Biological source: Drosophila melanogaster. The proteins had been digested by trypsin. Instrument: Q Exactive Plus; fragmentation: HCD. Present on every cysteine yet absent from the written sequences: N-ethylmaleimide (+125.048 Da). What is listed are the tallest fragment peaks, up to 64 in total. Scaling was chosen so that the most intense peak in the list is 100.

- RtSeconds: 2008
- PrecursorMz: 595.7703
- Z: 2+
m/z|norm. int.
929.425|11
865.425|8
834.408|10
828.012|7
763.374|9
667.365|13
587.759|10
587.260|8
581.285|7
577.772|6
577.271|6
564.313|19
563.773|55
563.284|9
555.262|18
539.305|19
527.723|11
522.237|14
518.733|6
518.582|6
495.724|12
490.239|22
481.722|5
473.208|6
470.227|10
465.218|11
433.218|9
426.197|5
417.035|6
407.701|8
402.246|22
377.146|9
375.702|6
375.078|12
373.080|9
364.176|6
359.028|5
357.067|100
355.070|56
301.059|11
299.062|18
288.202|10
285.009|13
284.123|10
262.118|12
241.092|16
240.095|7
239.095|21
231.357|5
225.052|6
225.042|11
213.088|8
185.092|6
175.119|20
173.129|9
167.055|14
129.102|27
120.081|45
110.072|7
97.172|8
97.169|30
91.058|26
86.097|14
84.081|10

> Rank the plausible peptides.
1. FNDM(ox)QHNLR | 99%

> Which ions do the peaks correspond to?
86.10 [imm L/I], 110.07 [imm H], 120.08 [imm F], 175.12 [y1], 262.12 [b2], 288.20 [y2], 375.70 [y6-CH4SO²⁺], 377.15 [b3], 402.25 [y3], 407.70 [y6²⁺], 433.22 [y7-CH4SO²⁺], 465.22 [y7²⁺], 490.24 [y8-CH4SO²⁺], 522.24 [y8²⁺], 539.31 [y4], 563.77 [prec-CH4SO²⁺], 587.26 [prec-NH3²⁺], 587.76 [prec-NH3²⁺ M+1], 667.37 [y5], 865.43 [y7-CH4SO], 929.43 [y7]

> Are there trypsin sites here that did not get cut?
None present.

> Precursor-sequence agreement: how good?
The m/z calculates to 595.7722, so the error is -3.2 ppm.

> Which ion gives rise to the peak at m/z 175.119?
m/z 175.119 corresponds to y1, i.e. the last residue (R), charge 1+.

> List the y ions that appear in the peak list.
y1, y2, y3, y4, y5, y6, y7 and y8.